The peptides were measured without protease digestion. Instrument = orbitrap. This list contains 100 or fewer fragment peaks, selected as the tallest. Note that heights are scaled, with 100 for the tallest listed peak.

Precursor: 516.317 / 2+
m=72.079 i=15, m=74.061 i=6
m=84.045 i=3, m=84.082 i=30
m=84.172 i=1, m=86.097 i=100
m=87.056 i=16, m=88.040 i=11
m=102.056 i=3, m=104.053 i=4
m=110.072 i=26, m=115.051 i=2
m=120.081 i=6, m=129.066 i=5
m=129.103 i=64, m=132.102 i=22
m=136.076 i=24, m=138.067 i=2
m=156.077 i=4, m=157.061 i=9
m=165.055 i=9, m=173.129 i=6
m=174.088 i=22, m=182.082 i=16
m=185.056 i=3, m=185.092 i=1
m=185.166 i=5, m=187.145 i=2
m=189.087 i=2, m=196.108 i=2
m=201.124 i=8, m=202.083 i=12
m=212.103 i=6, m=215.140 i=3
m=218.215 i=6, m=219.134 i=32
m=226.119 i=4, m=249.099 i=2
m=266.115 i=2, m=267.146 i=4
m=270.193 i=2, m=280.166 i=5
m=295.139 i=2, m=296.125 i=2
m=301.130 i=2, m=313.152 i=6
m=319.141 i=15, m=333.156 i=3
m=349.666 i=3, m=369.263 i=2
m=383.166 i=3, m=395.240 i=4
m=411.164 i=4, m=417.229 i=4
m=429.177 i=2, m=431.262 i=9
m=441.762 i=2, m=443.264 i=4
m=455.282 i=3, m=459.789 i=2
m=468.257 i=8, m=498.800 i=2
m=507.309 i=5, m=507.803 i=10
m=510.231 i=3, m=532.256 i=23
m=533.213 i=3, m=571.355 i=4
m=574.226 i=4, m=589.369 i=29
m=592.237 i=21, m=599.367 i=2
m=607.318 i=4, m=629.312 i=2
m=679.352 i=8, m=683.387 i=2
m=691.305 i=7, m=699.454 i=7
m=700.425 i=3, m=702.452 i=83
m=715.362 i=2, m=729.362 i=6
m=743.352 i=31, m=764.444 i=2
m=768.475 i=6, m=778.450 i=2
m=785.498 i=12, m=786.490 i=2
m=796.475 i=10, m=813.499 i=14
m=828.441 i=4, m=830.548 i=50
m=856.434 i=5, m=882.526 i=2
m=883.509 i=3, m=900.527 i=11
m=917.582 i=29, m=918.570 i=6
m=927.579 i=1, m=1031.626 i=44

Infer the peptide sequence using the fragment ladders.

The precursor, m/z 516.317 with charge state 2+, has neutral mass 1030.619 Da.

With water plus a proton (19.018) as the starting point, the y ladder from the C-terminus reads:
y1 132.102: +113.084 = L/I
y2 219.134: +87.032 = S
y ion 589.369: +370.235 = an unread stretch
y ion 702.452: +113.083 = L/I
y ion 830.548: +128.096 = K
y ion 917.582: +87.034 = S
The last y ion falls 114.04 short of MH+, which corresponds to N

From the N-terminus, the b series, with one proton (1.007) as its origin:
b2 202.083: +201.076 = a gap consistent with N + S
b4 443.264: +241.181 = a gap consistent with K + L/I
b5 599.367: +156.103 = R
b7 813.499: +214.132 = a gap consistent with L/I + T
b8 900.527: +87.028 = S
(MH+ - H2O) less the final b ion: 113.09 = L/I

Putting the steps together: NSKLR{214.132}SL. This is not a full sequence. Each L may be isoleucine.

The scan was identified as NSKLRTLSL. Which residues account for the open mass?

TL weighs 214.132, for the gap of 214.132.
The whole peptide comes to 1030.613 Da, against 1030.619 measured.

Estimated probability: 0.99
Peaks accounted for: 86.10 L/I immonium, 702.45 y6, 830.55 y7, 1031.63 precursor, 219.13 y2, 84.08 K-NH3 immonium, 917.58 y8, 589.37 y5, 174.09 a2, 132.10 y1, 87.06 a1, 813.50 b7, 785.50 a7, 202.08 b2, 900.53 b8, 507.80 precursor-NH3^2+, 796.48 b7-NH3, 201.12 y2-H2O, 74.06 T immonium, 313.15 b3-NH3, 507.31 precursor-H2O^2+, 571.36 y5-H2O, 443.26 b4, 185.06 b2-NH3, 215.14 internal-TL, 883.51 b8-NH3, 599.37 b5, 882.53 b8-H2O, 270.19 internal-LR, 187.15 internal-TL-CO, 441.76 b8-H2O^2+, 683.39 b6-NH3